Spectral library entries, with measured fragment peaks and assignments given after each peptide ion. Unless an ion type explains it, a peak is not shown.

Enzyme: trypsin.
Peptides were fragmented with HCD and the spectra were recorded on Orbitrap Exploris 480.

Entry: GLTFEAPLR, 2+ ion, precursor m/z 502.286
120.081 8 immonium F
143.119 73 a_2
171.114 27 b_2
175.120 8 y_1
215.141 1 int LT
221.130 35 int TF-CO
231.114 4 int TF-H2O
249.124 17 int TF
254.151 12 b_3-H2O
272.162 14 b_3
277.120 5 int FE
360.157 2 int TFE-H2O
366.707 5 y_6(2+)
368.230 7 y_3-NH3
378.169 3 int TFE
385.257 24 y_3
401.222 3 b_4-H2O
408.226 6 y_7-H2O(2+)
417.231 2 y_7(2+)
419.228 1 b_4
439.270 3 y_4-NH3
449.202 1 int TFEA
456.295 56 y_4
464.768 4 y_8-H2O(2+)
493.279 12 p-H2O(2+)
530.263 2 b_5-H2O
567.329 6 y_5-H2O
585.338 100 y_5
601.304 2 b_6-H2O
732.407 63 y_6
815.442 3 y_7-H2O
833.455 49 y_7
How sure: near certain

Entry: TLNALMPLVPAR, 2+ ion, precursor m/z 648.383
104.054 1 immonium M
141.103 2 int PA-CO
158.094 3 y_1-NH3
169.098 2 int PA
175.120 3 y_1
186.088 6 int NA
187.145 26 a_2
215.140 12 b_2
228.136 2 int LN
299.173 12 int LNA
310.216 1 int PLV
326.185 5 y_3-NH3
326.713 2 y_6(2+)
329.184 12 b_3
343.211 15 y_3
372.227 3 a_4
382.210 7 b_4-H2O
400.222 17 b_4
430.213 2 int NALM
441.254 1 int MPLV
442.278 3 y_4
495.293 5 b_5-H2O
555.362 2 y_5
626.338 2 b_6-H2O
635.391 2 y_6-NH3
644.346 2 b_6
652.418 100 y_6
783.459 52 y_7
896.544 28 y_8
967.584 12 y_9
1064.602 1 y_10-NH3
1081.625 25 y_10
How sure: near certain

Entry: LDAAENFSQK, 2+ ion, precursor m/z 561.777
101.072 3 immonium Q
115.087 7 int AA-CO
120.082 3 immonium F
129.103 28 y_1-H2O
130.087 8 y_1-NH3
143.082 9 int AA
147.114 16 y_1
159.078 5 int DA-CO
187.073 4 int DA
201.088 5 int AE
201.125 51 a_2
216.099 3 int SQ
229.120 94 b_2
244.095 5 int EN
258.111 6 int DAA
258.148 7 y_2-NH3
262.120 3 int NF
275.174 10 y_2
300.157 38 b_3
315.132 4 int AEN
343.201 2 a_4
344.197 3 y_3-H2O
353.185 2 b_4-H2O
362.206 29 y_3
371.196 3 b_4
387.155 4 int DAAE
462.199 3 int AENF
505.241 2 y_9(2+)
509.275 17 y_4
606.288 4 y_5-NH3
623.317 37 y_5
734.353 12 y_6-H2O
735.341 8 y_6-NH3
752.362 63 y_6
806.379 4 y_7-NH3
823.399 58 y_7
876.427 4 y_8-H2O
894.438 100 y_8
991.452 6 y_9-H2O
992.448 7 y_9-H2O 13C
1009.464 82 y_9
How sure: near certain